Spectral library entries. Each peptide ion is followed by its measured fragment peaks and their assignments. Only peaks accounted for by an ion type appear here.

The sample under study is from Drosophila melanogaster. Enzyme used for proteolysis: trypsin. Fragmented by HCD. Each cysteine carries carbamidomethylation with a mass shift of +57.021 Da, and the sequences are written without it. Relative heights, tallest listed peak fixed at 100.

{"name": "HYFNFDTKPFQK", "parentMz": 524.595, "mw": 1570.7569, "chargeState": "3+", "x": [101.072,110.072,120.082,129.103,130.087,136.076,147.113,257.162,258.146,273.136,275.172,301.131,373.189,422.241,430.189,448.201,502.271,519.295,562.243,709.311,748.438,824.340], "RelativeIntensity": [5.9,52.7,57.8,100.0,19.4,29.0,22.0,6.8,14.9,27.9,6.3,34.0,11.3,6.6,14.5,9.4,6.7,45.9,20.8,6.2,5.4,14.6], "assignment": ["imm. Q","imm. H","imm. F","y1-18","y1-17","imm. Y","y1","y2-18","y2-17","a2","y2","b2","PFQ internal","y3","b3-18","b3","y4-17","y4","b4","b5","y6","b6"]}
Estimated confidence: very strong